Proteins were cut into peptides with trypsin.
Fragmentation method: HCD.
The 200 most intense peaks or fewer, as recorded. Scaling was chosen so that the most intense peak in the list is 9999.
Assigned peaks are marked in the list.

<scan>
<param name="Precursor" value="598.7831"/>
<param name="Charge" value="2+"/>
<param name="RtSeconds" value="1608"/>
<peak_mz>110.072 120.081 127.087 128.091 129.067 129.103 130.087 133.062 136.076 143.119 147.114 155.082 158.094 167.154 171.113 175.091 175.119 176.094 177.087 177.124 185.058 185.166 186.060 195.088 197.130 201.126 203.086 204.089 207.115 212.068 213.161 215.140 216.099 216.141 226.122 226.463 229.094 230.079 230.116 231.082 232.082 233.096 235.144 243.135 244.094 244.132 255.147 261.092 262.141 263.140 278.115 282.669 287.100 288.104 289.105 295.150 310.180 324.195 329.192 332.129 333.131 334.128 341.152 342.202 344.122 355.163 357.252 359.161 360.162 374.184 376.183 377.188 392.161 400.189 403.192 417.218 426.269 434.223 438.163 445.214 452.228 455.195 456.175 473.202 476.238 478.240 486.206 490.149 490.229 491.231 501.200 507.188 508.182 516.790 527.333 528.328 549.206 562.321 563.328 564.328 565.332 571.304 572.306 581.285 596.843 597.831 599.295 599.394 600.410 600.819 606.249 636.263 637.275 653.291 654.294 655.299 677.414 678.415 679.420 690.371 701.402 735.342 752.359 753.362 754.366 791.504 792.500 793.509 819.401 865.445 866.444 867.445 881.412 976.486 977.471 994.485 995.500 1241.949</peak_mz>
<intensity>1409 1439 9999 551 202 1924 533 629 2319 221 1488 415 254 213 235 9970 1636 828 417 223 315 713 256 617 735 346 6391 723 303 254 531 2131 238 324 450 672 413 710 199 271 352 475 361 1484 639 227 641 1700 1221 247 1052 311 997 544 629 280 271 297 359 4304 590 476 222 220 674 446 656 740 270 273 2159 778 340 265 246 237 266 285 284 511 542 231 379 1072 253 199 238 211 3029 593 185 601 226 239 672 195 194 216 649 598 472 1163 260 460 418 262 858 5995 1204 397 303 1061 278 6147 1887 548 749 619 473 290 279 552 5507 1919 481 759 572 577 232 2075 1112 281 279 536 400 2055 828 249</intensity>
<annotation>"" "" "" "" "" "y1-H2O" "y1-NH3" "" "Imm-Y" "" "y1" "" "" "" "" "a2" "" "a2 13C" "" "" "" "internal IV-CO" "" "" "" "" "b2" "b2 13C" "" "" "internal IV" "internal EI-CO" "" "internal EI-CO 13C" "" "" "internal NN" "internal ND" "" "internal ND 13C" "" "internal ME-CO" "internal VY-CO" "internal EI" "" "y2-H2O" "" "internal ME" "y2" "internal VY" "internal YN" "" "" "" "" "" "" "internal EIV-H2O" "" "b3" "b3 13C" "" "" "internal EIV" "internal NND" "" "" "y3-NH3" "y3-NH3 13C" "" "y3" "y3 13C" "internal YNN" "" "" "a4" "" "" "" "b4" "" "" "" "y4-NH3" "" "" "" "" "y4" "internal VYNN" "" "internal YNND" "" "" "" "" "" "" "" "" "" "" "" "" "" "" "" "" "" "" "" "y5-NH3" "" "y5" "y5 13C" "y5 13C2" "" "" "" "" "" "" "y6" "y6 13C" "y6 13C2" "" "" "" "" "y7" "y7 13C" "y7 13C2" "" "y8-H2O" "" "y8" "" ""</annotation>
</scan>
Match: AMEIVYNNDK - 99%
Mods: none
Bonds covered: 8 of 9